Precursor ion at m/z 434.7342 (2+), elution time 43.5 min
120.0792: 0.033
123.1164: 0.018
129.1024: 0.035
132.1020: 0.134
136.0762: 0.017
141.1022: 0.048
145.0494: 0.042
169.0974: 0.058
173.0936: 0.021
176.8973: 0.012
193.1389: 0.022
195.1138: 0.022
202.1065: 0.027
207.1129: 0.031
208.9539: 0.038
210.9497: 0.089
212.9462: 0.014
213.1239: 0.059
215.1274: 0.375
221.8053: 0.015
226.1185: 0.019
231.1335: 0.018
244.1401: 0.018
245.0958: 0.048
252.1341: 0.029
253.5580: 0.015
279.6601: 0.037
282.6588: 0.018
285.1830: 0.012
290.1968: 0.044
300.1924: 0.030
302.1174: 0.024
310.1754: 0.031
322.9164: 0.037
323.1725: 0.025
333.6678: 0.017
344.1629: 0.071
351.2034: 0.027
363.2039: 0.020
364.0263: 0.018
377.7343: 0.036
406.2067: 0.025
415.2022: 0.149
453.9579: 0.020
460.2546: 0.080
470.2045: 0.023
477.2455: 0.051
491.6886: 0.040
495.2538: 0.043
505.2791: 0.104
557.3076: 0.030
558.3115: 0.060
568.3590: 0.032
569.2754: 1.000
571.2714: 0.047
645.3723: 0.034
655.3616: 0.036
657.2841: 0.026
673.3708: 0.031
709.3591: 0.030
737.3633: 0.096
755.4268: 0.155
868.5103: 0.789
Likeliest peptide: M[Oxidation]PVAPGPAL (confidence 0.80); PGM[Oxidation]LPGPAL (confidence 0.15)
More than one sequence is compatible with the scan.
Peak assignments for the first candidate: 132.10 y1, 226.12 int. APG, 245.10 b2, 252.13 int. PGP, 300.19 y3, 323.17 int. APGP, 344.16 b3, 351.20 b4-CH4SO, 415.20 b4, 505.28 b6-CH4SO, 569.28 b6, 673.37 b8-CH4SO, 737.36 b8

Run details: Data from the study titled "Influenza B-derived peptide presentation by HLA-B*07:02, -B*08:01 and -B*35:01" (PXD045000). Sample: Homo sapiens. Which protease was used? None; the peptides were measured undigested. Measurements were performed with Q Exactive as the instrument.